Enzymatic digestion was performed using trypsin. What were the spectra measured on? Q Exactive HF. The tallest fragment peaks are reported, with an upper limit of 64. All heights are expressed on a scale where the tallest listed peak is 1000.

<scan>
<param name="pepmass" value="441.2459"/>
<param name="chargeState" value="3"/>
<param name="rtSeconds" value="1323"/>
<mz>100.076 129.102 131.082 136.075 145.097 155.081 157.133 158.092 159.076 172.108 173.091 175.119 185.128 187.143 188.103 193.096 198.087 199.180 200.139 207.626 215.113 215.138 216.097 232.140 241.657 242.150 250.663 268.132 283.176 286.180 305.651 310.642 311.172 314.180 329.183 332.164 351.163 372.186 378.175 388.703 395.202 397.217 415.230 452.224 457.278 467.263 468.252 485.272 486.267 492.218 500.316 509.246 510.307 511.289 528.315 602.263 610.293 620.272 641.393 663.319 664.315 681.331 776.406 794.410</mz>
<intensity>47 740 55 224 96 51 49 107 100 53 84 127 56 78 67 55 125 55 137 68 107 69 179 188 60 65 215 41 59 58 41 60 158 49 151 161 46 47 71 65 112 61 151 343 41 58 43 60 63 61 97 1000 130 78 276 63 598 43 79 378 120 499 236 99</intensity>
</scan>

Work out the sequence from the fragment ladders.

The 3+ precursor at m/z 441.2459 corresponds to a neutral mass of 1320.716 Da.

y series from the C-terminal end, starting value H2O + H+ (19.018):
y1 175.119: +156.101 = R
y2 232.140: +57.021 = G
y3 395.202: +163.062 = Y
y4 452.224: +57.022 = G
y5 509.246: +57.022 = G
y6 610.293: +101.047 = T
y7 681.331: +71.038 = A
y8 794.410: +113.079 = L/I
Subtracting the last y ion from MH+: 527.31 = a gap, left open

b ions, from the N-terminus, starting at a proton (1.007):
b2 200.139: +199.132 = a gap that fits A + K (order open)
b3 314.180: +114.041 = N
b4 415.230: +101.050 = T
b5 528.315: +113.085 = L/I
b6 641.393: +113.078 = L/I

Together the steps give (199.132 Da)NTLLATGGYGR, with each open stretch written as its mass. Read L as L or I.

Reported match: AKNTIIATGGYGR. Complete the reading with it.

The gap of 199.132 is AK, calculated 199.132.
Calculated mass 1320.715 Da; observed 1320.716 Da.

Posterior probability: 0.99
Fragment annotation: 131.08 = int TG-CO, 136.08 = immonium Y, 145.10 = int AT-CO, 155.08 = int AT-H2O, 157.13 = int IA-CO, 158.09 = y1-NH3, 159.08 = int TG, 173.09 = int AT, 175.12 = y1, 185.13 = int IA, 187.14 = int TI-CO, 188.10 = int NT-CO, 198.09 = int NT-H2O, 200.14 = b2, 215.11 = y2-NH3, 215.14 = int TI, 216.10 = int NT, 232.14 = y2, 305.65 = y6 2+, 311.17 = int NTI-H2O, 314.18 = b3, 329.18 = int NTI, 332.16 = y7-H2O 2+, 378.18 = y3-NH3, 388.70 = y8-H2O 2+, 395.20 = y3, 397.22 = b4-H2O, 415.23 = b4, 452.22 = y4, 457.28 = int KNTI, 492.22 = y5-NH3, 500.32 = a5, 509.25 = y5, 510.31 = b5-H2O, 511.29 = b5-NH3, 528.32 = b5, 610.29 = y6, 641.39 = b6, 663.32 = y7-H2O, 681.33 = y7, 776.41 = y8-H2O, 794.41 = y8